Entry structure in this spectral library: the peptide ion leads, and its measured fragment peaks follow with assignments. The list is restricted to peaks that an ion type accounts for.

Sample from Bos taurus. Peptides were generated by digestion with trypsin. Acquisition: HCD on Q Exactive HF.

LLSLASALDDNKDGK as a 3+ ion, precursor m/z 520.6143
129.102 28 y1-H2O
147.113 28 y1
199.180 100 a2
204.134 27 y2
227.175 35 b2
272.161 22 internal SLA
296.196 16 b3-H2O
531.757 15 y10 2+
561.297 12 y5
667.326 12 y13 2+
791.349 36 y7
904.438 30 y8
975.483 14 y9
1062.495 32 y10
1133.538 24 y11
Probability correct: 0.99

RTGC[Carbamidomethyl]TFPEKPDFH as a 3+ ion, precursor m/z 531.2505
110.071 68 imm(H)
120.081 100 imm(F)
133.042 16 imm(C(cam))
156.077 56 y1
303.143 33 y2
475.207 22 b4
515.222 57 y4
548.260 22 a5
558.246 22 b5-H2O
576.254 66 b5
695.327 44 a6
714.340 19 internal PEKPDF
723.321 42 b6
869.411 36 y7
949.426 16 b8
Probability correct: 0.99

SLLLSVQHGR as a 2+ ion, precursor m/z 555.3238
110.071 31 imm(H)
173.128 70 a2
175.119 44 y1
183.113 24 b2-H2O
201.123 100 b2
232.141 11 y2
314.208 26 b3
398.722 9 y7 2+
497.255 14 y4
596.323 17 y5
683.358 80 y6
796.441 58 y7
909.529 32 y8
Probability correct: 0.99